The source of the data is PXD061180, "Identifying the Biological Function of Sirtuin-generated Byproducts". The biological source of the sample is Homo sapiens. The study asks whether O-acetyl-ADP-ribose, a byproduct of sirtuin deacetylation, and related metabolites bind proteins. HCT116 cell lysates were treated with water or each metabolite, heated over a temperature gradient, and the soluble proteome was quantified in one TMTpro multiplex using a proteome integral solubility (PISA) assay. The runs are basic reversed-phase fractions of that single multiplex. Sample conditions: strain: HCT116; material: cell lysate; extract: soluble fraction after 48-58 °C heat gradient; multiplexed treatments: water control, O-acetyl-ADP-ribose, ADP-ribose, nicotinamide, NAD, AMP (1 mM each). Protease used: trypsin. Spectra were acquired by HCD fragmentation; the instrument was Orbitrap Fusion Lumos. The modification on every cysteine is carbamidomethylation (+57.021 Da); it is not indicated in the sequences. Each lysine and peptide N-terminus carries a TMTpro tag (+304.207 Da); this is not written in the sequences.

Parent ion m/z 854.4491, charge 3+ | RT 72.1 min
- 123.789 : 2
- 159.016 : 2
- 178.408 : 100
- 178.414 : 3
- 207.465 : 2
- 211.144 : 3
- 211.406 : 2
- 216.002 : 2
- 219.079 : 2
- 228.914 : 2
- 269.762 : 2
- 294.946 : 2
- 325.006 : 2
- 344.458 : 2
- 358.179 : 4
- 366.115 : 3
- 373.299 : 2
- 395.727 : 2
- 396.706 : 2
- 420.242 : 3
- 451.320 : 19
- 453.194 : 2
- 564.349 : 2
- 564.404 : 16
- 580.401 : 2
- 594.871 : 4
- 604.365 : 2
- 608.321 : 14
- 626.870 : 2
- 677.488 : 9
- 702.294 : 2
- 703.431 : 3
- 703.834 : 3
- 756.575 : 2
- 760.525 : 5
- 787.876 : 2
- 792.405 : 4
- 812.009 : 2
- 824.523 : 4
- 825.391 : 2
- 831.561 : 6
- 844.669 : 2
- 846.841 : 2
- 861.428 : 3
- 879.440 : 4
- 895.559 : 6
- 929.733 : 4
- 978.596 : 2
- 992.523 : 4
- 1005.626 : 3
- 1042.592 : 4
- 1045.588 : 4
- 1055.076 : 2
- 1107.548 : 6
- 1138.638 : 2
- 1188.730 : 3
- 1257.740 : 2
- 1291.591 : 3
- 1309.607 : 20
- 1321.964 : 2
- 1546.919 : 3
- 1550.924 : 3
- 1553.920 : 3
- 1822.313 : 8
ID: DSTPSSLDSDPLM[Oxidation]AM[Oxidation]LLK
Est. probability: 0.99
Next best: -
Modifications: oxidation on M13 and oxidation on M15
Molecular formula: C97[13C]14H187N21[15N]4O38S2
Mass error: -0.3 ppm
Bond coverage: 13 of 17
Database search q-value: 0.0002
Measured neutral mass: 2560.325 Da
Order taken from the database: S2-T3, P4-S5, S9-D10, P11-L12
Fragment ions: 358.18 = int. PLM[Oxidation]; 366.12 = int. M[Oxidation]AM[Oxidation]; 420.24 = b1; 451.32 = y1; 564.40 = y2; 594.87 = y8-CH4SO^2; 608.32 = b3; 626.87 = y8^2; 677.49 = y3; 760.53 = y4-CH4SO; 792.41 = b5; 824.52 = y4; 831.56 = y5-CH4SO; 861.43 = b6-H2O; 879.44 = b6; 895.56 = y5; 978.60 = y6-CH4SO; 992.52 = b7; 1042.59 = y6; 1107.55 = b8; 1188.73 = y8-CH4SO; 1291.59 = b10-H2O; 1309.61 = b10